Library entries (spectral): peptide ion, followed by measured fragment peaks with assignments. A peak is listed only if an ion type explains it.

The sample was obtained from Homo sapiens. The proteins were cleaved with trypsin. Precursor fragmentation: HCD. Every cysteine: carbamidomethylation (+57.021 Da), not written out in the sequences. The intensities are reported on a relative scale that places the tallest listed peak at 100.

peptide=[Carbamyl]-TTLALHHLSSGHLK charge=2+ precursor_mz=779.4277
129.102 55 y1-H2O
130.086 21 y1-NH3
147.112 39 y1
223.155 23 int(LH-CO)
228.097 47 b2-H2O
246.108 14 b2
251.150 34 int(LH)
260.197 26 y2
341.186 28 b3-H2O
359.190 89 b3
430.227 100 b4
508.267 28 y9++
628.334 53 y6
649.831 37 b12++
680.376 25 b6
707.398 7 y13++
741.427 47 y7
770.917 26 precursor-NH3++
817.435 9 b7
878.479 91 y8
930.515 15 b8
1015.542 86 y9
1128.617 34 y10
1161.613 15 b11
1199.669 28 y11
Estimated confidence: 99%

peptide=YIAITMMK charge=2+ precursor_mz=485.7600
129.102 19 y1-H2O
130.086 16 y1-NH3
136.075 100 immonium Y
147.112 21 y1
157.133 6 int(IA-CO)
185.128 7 int(IA)
197.128 1 int(IT-H2O)
205.099 3 int(TM-CO)
215.139 2 int(IT)
233.094 7 int(TM)
249.159 84 a2
268.165 12 int(AIT-H2O)
277.153 14 b2
278.153 21 y2
286.175 20 int(AIT)
348.191 4 b3
409.191 13 y3
417.214 7 int(AITM)
510.239 22 y4
623.325 13 y5
677.327 4 y6-NH3
694.359 68 y6
807.446 10 y7
Estimated confidence: 90%

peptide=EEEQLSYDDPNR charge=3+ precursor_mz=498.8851
136.076 47 immonium Y
175.120 10 y1
193.612 8 y3++
201.124 2 int(LS)
212.103 3 int(PN)
213.088 5 int(DP)
223.108 14 int(SY-CO)
231.062 3 int(DD)
231.098 2 a2
233.093 2 int(SY-H2O)
240.099 10 int(EQ-H2O)
241.083 20 b2-H2O
242.151 2 int(QL)
251.103 5 int(SY)
258.109 11 int(EQ)
259.092 5 b2
272.137 3 y2-NH3
279.098 6 int(YD)
289.163 5 y2
353.182 2 int(EQL-H2O)
366.130 3 int(SYD)
368.206 3 y3-H2O
369.142 4 int(EEQ-H2O)
369.190 7 y3-NH3
370.125 10 b3-H2O
371.195 2 int(EQL)
386.216 100 y3
387.153 7 int(EEQ)
388.135 3 b3
394.126 3 int(YDD)
501.244 24 y4
516.196 9 b4
598.257 2 y5-H2O
611.269 5 b5-H2O
616.270 39 y5
629.276 6 b5
698.299 6 b6-H2O
716.311 2 b6
761.323 2 y6-H2O
779.334 22 y6
848.353 3 y7-H2O
866.366 9 y7
Estimated confidence: 99%

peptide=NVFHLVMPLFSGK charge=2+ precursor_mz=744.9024
120.081 92 immonium F
129.102 54 y1-H2O
130.086 26 y1-NH3
147.112 44 y1
183.148 17 int(PL-CO)
186.123 64 a2
204.134 33 y2
211.144 17 int(PL)
214.118 49 b2
223.155 18 int(HL-CO)
233.163 16 int(LF-CO)
251.149 26 int(HL)
257.139 20 int(FH-CO)
261.159 17 int(LF)
285.133 48 int(FH)
291.165 52 y3
358.210 14 int(PLF)
361.185 25 b3
398.218 24 int(FHL)
438.232 39 y4
470.250 17 a4
498.243 57 b4
564.814 41 y10++
583.333 18 a5
611.327 53 b5
630.356 21 y6-H2O
638.341 29 y11++
648.369 100 y6
693.369 14 b6-NH3
710.397 48 b6
779.407 57 y7
841.437 43 b7
878.478 83 y8
991.562 74 y9
1128.613 41 y10
1275.691 12 y11
Estimated confidence: 99%

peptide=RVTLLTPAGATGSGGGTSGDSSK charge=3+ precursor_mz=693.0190
129.102 24 y1-H2O
130.086 8 y1-NH3
141.102 7 int(PA-CO)
147.112 15 y1
169.097 11 int(PA)
216.097 15 int(GGT)
226.118 25 int(PAG)
234.145 7 y2
297.154 8 int(PAGA)
321.176 14 y3
333.718 8 b6-H2O++
382.243 8 b7-H2O++
455.277 12 b9++
470.305 12 b4
489.707 7 y12-H2O++
493.224 14 y5
540.232 8 y13-H2O++
555.397 8 a5
580.254 19 y6
583.391 35 b5
656.443 11 a6
666.427 33 b6-H2O
681.308 14 y7
684.437 100 b6
688.310 11 y17-H2O++
738.321 19 y8
795.343 27 y9
824.531 10 a8
852.374 47 y10
852.535 18 b8
909.549 39 b9
939.397 24 y11
952.592 13 a10
978.406 10 y12-H2O
980.586 30 b10
996.419 44 y12
1079.457 7 y13-H2O
1097.465 18 y13
Estimated confidence: 99%

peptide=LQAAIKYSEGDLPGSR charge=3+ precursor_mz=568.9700
136.076 7 immonium Y
175.120 7 y1
200.104 3 y4-NH3++
208.617 22 y4++
211.144 2 int(LP)
214.155 5 a2
225.124 26 b2-NH3
242.151 62 b2
242.187 15 int(IK)
256.166 9 int(AAI)
262.151 2 y2
271.141 4 int(QAA)
313.188 14 b3
319.173 11 y3
367.198 4 b4-NH3
399.199 10 y4-NH3
416.226 100 y4
476.291 3 int(AIKY)
497.312 2 b5
508.241 3 int(KYSE)
529.311 67 y5
595.798 3 y11-H2O++
596.290 3 y11-NH3++
604.801 35 y11++
644.341 9 y6
661.341 13 y12++
696.859 14 y13++
701.360 32 y7
723.374 5 y14-H2O++
732.380 72 y14++
787.404 2 y15-H2O++
787.898 25 y15-NH3++
796.410 6 y15++
812.395 2 y8-H2O
830.402 16 y8
899.418 2 y9-H2O
917.435 61 y9
1062.487 4 y10-H2O
1080.499 80 y10
1176.591 9 b11
1208.590 17 y11
Estimated confidence: 99%